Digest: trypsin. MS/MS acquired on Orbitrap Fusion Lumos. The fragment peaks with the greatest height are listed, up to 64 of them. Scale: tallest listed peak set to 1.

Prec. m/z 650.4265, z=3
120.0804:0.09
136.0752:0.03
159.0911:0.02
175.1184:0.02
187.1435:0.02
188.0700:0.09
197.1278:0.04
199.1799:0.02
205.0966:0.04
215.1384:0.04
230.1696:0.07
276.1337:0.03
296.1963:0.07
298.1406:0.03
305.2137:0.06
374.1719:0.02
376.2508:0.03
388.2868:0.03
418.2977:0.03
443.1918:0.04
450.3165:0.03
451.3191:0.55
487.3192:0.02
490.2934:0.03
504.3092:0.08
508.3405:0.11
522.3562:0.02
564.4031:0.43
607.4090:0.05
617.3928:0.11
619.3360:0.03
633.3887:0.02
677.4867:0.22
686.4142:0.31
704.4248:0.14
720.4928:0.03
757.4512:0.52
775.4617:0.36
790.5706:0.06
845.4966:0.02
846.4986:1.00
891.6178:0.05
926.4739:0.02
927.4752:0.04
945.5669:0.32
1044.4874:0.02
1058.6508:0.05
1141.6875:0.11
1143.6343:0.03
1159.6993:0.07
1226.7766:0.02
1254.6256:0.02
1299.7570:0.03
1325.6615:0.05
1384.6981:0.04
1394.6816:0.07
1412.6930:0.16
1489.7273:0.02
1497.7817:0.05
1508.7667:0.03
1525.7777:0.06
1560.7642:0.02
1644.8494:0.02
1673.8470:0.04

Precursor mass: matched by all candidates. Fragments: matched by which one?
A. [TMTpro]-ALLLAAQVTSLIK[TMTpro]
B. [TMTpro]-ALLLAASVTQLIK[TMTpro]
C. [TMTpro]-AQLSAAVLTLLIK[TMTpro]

C ([TMTpro]-AQLSAAVLTLLIK[TMTpro]). A count of matched b and y ions gives 4 for A, 4 for B and 14 for C.

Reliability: 99%
Ions assigned: int. LT-CO (187.14) | int. LT-H2O (197.13) | int. LT (215.14) | whole tag (305.21) | b(1) (376.25) | y(1) (451.32) | b(2) (504.31) | y(2) (564.40) | b(3) (617.39) | y(3) (677.49) | b(4)-H2O (686.41) | b(4) (704.42) | b(5)-H2O (757.45) | b(5) (775.46) | y(4) (790.57) | b(6) (846.50) | y(5) (891.62) | b(7) (945.57) | b(8) (1058.65) | b(9)-H2O (1141.69) | b(9) (1159.70)